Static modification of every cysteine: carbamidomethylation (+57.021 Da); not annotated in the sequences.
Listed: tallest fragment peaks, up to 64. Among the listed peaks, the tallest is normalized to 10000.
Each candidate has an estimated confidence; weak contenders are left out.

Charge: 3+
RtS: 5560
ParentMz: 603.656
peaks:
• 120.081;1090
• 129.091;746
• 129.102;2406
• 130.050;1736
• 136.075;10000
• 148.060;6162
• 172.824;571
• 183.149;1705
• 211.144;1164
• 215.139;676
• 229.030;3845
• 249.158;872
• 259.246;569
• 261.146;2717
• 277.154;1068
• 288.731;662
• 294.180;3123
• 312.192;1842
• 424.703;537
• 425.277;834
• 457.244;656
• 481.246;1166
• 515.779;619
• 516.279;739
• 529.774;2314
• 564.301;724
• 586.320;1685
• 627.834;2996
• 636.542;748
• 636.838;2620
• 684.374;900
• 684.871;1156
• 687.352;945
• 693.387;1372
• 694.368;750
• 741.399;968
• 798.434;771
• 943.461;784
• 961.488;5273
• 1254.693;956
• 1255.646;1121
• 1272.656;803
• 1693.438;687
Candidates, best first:
  KHSQFIGYPITLYLE, probability 50%
  KHSQFLGYPITLYLE, probability 50%
The sequence fits with Ile and with Leu.
Marked peaks for the first candidate: imm. Y 136.075, y_1 148.060, b_8 961.488, internal PIT-H2O 294.180, b_11-H2O++ 627.834, y_2 261.146, b_11++ 636.838, b_9++ 529.774, internal PIT 312.192, y_1-H2O 130.050, internal PI-CO 183.149, b_10++ 586.320, b_12++ 693.387, b_4 481.246, internal PI 211.144, b_12-NH3++ 684.871, b_11-NH3 1255.646, imm. F 120.081, internal LY 277.154, b_6 741.399, b_12-H2O++ 684.374, internal LY-CO 249.158, internal PITL 425.277, b_11 1272.656, b_8-H2O 943.461, b_7 798.434, internal IT 215.139

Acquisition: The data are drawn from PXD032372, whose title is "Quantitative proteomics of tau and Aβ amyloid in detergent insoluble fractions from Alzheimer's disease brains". Sample source (organism): Homo sapiens. Sample details: material: frontal cortex; clinical group: Alzheimer's disease. Enzymatic digestion was performed using Lys-N. Which instrument and fragmentation? Orbitrap Eclipse and HCD.